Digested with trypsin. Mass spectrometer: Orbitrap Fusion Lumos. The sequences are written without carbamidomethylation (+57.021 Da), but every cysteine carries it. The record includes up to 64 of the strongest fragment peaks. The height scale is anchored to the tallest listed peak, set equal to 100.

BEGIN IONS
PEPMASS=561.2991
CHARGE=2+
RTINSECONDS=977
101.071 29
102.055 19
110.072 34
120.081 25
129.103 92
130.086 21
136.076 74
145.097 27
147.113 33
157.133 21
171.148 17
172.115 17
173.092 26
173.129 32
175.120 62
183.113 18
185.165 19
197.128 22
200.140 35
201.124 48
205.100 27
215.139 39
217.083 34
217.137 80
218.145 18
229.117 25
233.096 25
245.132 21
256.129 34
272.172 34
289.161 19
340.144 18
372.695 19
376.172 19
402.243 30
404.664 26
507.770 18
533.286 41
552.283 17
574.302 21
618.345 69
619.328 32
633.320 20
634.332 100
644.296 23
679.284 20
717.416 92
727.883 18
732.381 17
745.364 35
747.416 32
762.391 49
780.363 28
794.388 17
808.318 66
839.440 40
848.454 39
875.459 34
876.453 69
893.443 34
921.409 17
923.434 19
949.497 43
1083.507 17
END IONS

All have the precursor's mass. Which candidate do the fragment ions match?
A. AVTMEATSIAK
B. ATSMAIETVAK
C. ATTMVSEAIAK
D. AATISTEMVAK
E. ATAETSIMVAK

It is C, ATTMVSEAIAK. Matching b and y ions: 1 for A, 3 for B, 6 for C, 1 for D and 3 for E.

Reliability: 0.99
Annotated peaks: 147.113: y1, 618.345: y6, 717.416: y7, 848.454: y8, 949.497: y9, 173.092: b2, 129.103: y1-H2O, 130.086: y1-NH3, 200.140: y2-H2O, 201.124: y2-NH3, 256.129: b3-H2O, 145.097: a2, 102.055: Imm-E
Looks chimeric with: THHSTDEIQTMINR, charge 3, m/z 561.60; its peaks: 175.120: y1, 289.161: y2, 376.172: b3, 533.286: y4, 634.332: y5, 679.284: b6, 762.391: y6, 808.318: b7, 921.409: b8